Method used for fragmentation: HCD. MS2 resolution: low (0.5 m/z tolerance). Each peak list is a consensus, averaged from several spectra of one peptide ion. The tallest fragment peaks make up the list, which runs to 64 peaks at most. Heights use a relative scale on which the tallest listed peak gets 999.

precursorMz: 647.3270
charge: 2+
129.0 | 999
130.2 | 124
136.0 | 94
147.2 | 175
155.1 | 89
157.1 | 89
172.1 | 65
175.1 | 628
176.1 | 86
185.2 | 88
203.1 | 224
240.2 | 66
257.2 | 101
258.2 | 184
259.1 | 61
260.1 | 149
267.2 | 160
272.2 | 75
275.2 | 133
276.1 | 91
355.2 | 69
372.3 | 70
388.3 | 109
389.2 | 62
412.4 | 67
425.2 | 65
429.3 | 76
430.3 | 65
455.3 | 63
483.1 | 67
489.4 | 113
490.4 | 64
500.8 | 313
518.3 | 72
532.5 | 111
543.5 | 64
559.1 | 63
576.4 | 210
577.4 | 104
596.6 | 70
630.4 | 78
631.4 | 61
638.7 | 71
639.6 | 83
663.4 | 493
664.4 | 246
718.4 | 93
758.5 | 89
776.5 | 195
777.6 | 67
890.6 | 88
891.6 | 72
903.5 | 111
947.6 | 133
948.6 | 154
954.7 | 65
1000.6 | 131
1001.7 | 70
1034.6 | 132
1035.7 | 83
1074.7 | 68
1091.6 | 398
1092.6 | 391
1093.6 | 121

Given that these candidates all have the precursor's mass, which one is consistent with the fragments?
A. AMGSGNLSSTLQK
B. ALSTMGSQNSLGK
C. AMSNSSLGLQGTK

AMGSGNLSSTLQK, labeled A.

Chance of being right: 99%
Peaks accounted for:
147.2 y1
275.2 y2
388.3 y3
489.4 y4
576.4 y5
663.4 y6
776.5 y7
890.6 y8
947.6 y9
1034.6 y10
1091.6 y11
203.1 b2
260.1 b3
518.3 b6
718.4 b8
257.2 y2-H2O
258.2 y2-NH3
758.5 y7-H2O
1074.7 y11-NH3
185.2 b2-H2O
175.1 a2
577.4 y5 13C
664.4 y6 13C
777.6 y7 13C
1035.7 y10 13C